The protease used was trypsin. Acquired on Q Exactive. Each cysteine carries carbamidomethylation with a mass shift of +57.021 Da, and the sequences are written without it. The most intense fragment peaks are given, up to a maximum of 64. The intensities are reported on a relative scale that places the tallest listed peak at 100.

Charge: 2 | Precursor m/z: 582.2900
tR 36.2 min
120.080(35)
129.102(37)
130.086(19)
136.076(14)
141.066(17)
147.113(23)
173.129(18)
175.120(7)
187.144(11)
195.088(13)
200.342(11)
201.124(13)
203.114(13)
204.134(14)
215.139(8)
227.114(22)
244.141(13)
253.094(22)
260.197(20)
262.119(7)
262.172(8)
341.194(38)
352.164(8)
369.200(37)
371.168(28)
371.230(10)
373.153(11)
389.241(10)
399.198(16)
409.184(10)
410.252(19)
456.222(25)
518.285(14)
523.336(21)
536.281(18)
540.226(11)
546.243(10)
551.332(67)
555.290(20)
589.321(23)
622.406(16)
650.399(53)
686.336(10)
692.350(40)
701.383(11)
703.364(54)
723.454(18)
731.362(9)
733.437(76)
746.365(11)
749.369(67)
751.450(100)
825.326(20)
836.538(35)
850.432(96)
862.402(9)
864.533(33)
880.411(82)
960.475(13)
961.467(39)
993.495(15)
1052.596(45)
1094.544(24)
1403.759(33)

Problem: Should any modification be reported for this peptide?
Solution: None to report.

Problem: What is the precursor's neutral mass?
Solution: In daltons, 1162.565, from (m/z − 1.00728) × 2.

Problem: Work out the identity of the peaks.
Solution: y1 = 147.113; y2 = 260.197; y3 = 389.241; y4 = 518.285; y5 = 589.321; y6 = 703.364; y7 = 850.432; y1-H2O = 129.102; y1-NH3 = 130.086; y3-H2O = 371.230; y6-NH3 = 686.336; y8-H2O = 960.475; y8-NH3 = 961.467; F immonium = 120.080

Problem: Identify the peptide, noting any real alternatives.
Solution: GGAQFNAEELK
Assignment confidence: very strong, 99%
Probably mixed in: SRPPIVTIMGHVDHGK/3 at m/z 581.98, with y2 = 204.134; b2 = 244.141; b3 = 341.194; y4 = 456.222; b5 = 551.332; y5 = 555.290; b6 = 650.399; y6 = 692.350; y7 = 749.369; b7 = 751.450; b8 = 864.533; y8 = 880.411; y9 = 993.495; b10 = 1052.596; y10 = 1094.544; b13 = 1403.759